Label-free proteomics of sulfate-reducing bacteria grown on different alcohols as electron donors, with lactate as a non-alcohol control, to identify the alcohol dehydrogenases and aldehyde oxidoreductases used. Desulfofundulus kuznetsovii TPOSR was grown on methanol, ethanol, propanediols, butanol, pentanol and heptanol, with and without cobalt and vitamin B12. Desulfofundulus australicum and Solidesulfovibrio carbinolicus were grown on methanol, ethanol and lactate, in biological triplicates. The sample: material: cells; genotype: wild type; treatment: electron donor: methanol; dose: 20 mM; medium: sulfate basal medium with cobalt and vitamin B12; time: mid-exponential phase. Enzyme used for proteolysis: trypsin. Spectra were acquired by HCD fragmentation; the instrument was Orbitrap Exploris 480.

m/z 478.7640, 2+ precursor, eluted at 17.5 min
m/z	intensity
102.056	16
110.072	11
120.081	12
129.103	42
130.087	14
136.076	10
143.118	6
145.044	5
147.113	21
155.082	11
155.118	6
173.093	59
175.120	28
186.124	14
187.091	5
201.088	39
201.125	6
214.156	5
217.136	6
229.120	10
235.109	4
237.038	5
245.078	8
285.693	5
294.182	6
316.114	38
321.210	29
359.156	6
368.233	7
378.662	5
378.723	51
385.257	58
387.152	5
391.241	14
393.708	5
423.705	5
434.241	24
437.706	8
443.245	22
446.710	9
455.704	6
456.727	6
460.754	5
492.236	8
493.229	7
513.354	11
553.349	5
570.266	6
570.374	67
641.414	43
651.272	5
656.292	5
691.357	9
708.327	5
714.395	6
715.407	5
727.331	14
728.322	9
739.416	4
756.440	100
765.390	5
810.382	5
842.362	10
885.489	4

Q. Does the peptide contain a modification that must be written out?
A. No, none to report.

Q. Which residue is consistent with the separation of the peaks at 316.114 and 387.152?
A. That is a gap of 71.038, so it matches alanine (A) (residue mass 71.037).

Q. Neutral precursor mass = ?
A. The calculation (m/z − 1.00728) × 2 returns 955.513 Da.

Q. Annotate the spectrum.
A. y1 +R = 175.120, y3 +PL = 385.257, y4 +K = 513.354, y5 +G = 570.374, y5++ = 285.693, y6 +A = 641.414, y6++ = 321.210, y7 +D = 756.440, y7++ = 378.723, y8 +E = 885.489, y8++ = 443.245, b2 +AE = 201.088, b3 +D = 316.114, b4 +A = 387.152, y3-NH3 = 368.233, y5-NH3 = 553.349, y7-NH3 = 739.416, y8-H2O++ = 434.241, a2 = 173.093, a4 = 359.156, int. GK = 186.124, int. ED = 245.078, imm. E = 102.056

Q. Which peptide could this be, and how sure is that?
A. AEDAGKPLR
Estimated confidence: high